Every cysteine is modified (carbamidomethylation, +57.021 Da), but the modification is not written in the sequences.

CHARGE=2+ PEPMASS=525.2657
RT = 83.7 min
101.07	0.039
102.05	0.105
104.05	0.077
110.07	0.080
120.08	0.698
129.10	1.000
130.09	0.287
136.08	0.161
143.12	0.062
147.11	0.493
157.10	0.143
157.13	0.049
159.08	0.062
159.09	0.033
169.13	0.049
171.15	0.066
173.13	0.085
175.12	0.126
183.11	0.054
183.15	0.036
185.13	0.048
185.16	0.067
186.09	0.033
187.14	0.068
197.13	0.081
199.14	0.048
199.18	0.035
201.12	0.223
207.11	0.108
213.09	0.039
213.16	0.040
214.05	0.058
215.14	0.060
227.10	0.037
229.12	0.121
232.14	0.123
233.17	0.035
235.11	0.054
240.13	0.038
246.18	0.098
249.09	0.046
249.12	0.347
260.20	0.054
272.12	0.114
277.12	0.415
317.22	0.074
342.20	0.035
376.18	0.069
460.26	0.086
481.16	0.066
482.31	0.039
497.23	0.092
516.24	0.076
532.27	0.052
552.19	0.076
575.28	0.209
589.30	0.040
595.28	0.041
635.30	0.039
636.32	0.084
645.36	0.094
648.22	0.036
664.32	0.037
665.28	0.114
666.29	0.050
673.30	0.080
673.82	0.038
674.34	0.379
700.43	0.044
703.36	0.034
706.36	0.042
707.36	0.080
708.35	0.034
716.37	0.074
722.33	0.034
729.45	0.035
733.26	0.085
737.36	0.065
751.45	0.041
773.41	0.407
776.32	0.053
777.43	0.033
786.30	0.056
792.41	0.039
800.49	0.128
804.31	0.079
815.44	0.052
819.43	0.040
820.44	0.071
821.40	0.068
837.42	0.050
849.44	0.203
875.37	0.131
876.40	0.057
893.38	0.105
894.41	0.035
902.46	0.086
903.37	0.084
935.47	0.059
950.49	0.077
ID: FEVVDLDGR
Estimated probability: 99%
Modifications: none
Chemical formula: C46H72N12O16
Explained intensity: 29%
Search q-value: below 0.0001
Neutral mass: 1048.517 Da
Assignments: 120.08: immonium F | 277.12: b_2 | 773.41: y_7 | 674.34: y_6 | 249.12: a_2 | 575.28: y_5 | 175.12: y_1 | 232.14: y_2 | 102.05: immonium E | 902.46: y_8 | 376.18: b_3 | 703.36: b_6
Apparently also in the isolation window: VTGFLEIDR, 2+, precursor 525.29. Ions: 201.12: b_2 | 532.27: y_4 | 645.36: y_5 | 849.44: y_7 | 950.49: y_8

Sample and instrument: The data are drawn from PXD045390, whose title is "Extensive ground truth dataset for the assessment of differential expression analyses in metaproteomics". Proteins were cut into peptides with trypsin. How were the spectra acquired? On Orbitrap Exploris 480, using HCD.